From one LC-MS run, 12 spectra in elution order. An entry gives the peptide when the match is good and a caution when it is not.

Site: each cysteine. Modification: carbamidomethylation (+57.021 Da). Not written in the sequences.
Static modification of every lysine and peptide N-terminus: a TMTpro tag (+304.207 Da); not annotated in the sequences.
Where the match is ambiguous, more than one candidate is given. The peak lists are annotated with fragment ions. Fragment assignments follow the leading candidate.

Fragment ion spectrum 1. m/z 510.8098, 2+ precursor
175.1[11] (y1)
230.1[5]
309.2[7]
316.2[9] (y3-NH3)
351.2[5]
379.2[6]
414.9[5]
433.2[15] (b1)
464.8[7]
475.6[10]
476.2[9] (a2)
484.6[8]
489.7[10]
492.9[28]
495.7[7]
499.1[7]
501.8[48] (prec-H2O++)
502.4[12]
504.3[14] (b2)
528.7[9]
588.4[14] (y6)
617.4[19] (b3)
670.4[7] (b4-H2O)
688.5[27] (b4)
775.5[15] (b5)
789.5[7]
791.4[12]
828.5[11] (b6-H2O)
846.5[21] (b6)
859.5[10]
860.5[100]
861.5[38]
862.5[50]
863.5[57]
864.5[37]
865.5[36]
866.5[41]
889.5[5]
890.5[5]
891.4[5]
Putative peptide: QALASAR
Probability correct: 99%
Modified residues: only the fixed ones
Mass error: +0.2 ppm
Share of listed intensity explained: 29%
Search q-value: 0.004

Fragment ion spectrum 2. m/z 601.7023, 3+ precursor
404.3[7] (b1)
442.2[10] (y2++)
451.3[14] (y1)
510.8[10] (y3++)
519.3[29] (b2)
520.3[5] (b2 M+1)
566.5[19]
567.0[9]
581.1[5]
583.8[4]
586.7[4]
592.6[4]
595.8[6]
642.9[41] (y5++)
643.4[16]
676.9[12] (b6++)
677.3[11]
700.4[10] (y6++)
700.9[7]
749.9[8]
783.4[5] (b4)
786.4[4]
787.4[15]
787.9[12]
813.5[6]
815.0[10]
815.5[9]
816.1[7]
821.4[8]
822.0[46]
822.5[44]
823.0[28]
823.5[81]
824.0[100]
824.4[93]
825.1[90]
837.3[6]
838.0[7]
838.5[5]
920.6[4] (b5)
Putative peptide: VDYTHKK
Probability correct: 90%
Modified residues: only the fixed ones
Mass error: -1.2 ppm
Share of listed intensity explained: 18%
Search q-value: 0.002

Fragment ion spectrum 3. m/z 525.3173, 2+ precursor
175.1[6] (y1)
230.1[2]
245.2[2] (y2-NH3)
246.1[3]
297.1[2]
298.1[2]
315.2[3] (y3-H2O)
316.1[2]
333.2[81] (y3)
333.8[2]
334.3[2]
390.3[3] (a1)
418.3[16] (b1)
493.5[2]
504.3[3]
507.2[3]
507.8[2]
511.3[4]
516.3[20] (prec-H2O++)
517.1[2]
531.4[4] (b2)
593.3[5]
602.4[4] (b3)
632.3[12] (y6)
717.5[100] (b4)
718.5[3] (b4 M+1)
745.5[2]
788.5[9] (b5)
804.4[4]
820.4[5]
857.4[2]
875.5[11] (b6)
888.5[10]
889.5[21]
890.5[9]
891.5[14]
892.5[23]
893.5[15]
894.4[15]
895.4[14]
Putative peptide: IIADASR
Probability correct: 85%
Alternatives: LLADASR, probability 10%
The sequence fits with Ile and with Leu.
Modified residues: only the fixed ones
Mass error: -0.1 ppm
Share of listed intensity explained: 62%
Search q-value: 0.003

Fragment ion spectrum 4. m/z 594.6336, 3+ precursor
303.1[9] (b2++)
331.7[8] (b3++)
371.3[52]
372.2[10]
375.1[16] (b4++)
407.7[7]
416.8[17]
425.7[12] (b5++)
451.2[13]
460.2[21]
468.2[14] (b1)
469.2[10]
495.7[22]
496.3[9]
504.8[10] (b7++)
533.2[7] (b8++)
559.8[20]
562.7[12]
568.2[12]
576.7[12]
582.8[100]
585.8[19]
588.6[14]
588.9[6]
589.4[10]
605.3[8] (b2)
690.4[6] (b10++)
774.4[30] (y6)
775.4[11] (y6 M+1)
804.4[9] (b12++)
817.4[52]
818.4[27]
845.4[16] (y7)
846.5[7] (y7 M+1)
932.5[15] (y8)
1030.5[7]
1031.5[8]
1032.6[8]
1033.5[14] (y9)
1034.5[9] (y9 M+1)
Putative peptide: YHGSTSAGQWLDR
Probability correct: 99%
Modified residues: only the fixed ones
Mass error: -1.6 ppm
Share of listed intensity explained: 30%
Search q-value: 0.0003

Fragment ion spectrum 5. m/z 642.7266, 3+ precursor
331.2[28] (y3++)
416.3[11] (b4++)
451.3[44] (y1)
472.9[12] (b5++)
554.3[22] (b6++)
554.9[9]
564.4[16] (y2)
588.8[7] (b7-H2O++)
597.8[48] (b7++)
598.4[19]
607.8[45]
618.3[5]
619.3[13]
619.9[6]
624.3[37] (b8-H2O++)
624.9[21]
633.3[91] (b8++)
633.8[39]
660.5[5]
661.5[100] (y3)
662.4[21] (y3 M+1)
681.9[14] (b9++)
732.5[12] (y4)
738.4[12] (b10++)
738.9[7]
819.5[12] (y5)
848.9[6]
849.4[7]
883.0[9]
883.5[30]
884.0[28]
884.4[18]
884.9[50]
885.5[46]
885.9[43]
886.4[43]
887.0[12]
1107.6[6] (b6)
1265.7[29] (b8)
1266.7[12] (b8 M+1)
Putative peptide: RLQEIYSAPIK
Probability correct: 99%
Modified residues: only the fixed ones
Mass error: -0.8 ppm
Share of listed intensity explained: 54%
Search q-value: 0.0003

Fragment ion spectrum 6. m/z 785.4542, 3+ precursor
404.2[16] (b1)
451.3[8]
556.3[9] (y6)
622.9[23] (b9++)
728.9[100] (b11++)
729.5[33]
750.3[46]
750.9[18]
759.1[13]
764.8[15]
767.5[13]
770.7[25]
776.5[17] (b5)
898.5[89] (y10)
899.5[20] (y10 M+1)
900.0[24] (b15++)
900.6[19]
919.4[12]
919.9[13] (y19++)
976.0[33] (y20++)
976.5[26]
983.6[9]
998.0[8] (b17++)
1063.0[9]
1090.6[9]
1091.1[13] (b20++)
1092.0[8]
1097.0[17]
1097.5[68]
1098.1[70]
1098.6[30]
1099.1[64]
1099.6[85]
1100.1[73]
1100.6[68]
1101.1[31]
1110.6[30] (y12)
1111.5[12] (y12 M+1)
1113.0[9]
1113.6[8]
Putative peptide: VLGTTQALRPDGTALPVGGAR
Probability correct: 90%
Modified residues: only the fixed ones
Mass error: +0.2 ppm
Share of listed intensity explained: 34%
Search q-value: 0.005

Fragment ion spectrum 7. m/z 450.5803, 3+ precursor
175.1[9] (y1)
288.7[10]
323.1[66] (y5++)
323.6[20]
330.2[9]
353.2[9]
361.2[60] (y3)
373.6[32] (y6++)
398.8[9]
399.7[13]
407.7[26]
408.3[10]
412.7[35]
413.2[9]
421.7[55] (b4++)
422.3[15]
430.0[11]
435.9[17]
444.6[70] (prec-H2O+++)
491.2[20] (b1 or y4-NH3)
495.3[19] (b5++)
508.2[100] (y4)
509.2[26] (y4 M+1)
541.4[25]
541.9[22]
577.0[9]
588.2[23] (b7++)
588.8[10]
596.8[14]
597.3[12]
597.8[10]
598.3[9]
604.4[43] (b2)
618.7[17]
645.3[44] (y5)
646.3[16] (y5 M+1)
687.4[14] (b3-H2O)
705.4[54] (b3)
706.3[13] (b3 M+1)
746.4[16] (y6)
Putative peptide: WLTHFGER
Probability correct: 99%
Modified residues: only the fixed ones
Mass error: -1.6 ppm
Share of listed intensity explained: 68%
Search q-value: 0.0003

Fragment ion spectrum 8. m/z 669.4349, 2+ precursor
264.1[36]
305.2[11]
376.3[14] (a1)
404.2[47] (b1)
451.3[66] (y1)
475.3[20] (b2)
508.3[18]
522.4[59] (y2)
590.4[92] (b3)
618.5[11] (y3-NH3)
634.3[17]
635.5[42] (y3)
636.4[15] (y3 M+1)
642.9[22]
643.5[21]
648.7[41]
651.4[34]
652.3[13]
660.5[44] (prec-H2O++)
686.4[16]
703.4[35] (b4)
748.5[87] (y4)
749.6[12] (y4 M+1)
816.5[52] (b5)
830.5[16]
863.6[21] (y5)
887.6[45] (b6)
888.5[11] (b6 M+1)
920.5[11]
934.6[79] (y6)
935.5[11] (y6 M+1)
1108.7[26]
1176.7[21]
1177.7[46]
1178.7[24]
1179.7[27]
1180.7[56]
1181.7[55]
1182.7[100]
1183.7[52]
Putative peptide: VADLLAK
Probability correct: 99%
Modified residues: only the fixed ones
Mass error: -1.7 ppm
Share of listed intensity explained: 54%
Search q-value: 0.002

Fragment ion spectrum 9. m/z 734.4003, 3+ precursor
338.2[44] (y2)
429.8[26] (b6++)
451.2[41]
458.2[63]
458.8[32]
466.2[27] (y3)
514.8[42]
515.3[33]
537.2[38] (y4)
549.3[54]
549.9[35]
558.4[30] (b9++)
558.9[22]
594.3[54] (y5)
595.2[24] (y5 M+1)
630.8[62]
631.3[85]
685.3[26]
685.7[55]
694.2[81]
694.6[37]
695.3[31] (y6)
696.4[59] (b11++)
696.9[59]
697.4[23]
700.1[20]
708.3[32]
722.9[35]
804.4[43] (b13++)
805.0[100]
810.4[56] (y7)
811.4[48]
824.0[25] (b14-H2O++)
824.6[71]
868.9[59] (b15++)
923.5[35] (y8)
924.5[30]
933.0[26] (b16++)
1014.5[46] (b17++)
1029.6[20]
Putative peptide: AVAAQLGLSYLDTGAQYR
Probability correct: 90%
Modified residues: only the fixed ones
Mass error: -1.0 ppm
Share of listed intensity explained: 36%
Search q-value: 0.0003

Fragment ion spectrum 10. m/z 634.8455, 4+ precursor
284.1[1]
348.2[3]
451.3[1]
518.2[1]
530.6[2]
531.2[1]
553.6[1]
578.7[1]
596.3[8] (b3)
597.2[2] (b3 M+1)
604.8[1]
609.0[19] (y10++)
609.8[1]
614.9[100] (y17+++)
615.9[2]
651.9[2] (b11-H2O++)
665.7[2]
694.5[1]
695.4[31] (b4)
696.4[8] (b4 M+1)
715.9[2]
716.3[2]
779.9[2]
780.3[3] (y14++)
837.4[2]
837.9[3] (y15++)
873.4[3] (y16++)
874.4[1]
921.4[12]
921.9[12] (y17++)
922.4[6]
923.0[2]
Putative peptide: AYGVPADGATLIRPDGFVAWR
Probability correct: 90%
Modified residues: only the fixed ones
Mass error: -1.2 ppm
Share of listed intensity explained: 80%
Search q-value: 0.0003

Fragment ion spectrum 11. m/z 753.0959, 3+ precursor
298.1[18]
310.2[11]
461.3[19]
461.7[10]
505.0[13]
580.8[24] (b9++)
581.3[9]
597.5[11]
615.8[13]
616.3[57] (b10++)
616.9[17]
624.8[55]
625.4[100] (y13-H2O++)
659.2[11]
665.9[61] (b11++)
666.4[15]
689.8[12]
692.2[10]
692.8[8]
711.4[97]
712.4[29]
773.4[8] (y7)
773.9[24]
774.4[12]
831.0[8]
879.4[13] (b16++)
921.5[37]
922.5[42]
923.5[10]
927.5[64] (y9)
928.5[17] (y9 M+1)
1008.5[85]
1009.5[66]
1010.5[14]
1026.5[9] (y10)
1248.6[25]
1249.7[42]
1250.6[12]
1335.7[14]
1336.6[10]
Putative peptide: TVADEIGGIAVPGDASLIVR
Probability correct: 60%
Alternatives: something else, probability 40%

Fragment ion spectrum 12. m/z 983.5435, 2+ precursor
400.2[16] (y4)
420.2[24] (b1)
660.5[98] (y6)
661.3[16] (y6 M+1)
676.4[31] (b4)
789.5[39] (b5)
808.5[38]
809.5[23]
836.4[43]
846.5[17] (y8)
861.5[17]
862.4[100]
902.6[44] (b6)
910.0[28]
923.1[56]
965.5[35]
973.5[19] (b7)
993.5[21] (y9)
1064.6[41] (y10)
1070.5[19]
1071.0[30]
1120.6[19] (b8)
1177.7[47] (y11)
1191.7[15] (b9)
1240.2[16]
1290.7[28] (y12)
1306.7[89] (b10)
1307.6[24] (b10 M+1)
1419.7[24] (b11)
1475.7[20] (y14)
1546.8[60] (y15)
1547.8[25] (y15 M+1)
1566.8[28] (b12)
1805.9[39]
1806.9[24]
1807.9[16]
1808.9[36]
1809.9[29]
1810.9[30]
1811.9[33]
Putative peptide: DAGQILAFADIFPGAR
Probability correct: 99%
Modified residues: only the fixed ones
Mass error: +4.1 ppm
Share of listed intensity explained: 55%
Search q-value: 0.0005

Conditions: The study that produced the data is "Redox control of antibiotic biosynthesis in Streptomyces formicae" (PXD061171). Organism: Streptomyces formicae. Biomass from SFM agar (5 days, cellophane) lysed in SDS, chloroform/methanol precipitation, trypsin digestion in SDC, TMT16plex labelling, pooled, high-pH reversed-phase fractionation, LC-MS/MS on Orbitrap Eclipse. Digest: trypsin. MS2 spectra: CID, acquired on Orbitrap Eclipse. Fragment m/z values are accurate only to about 0.5.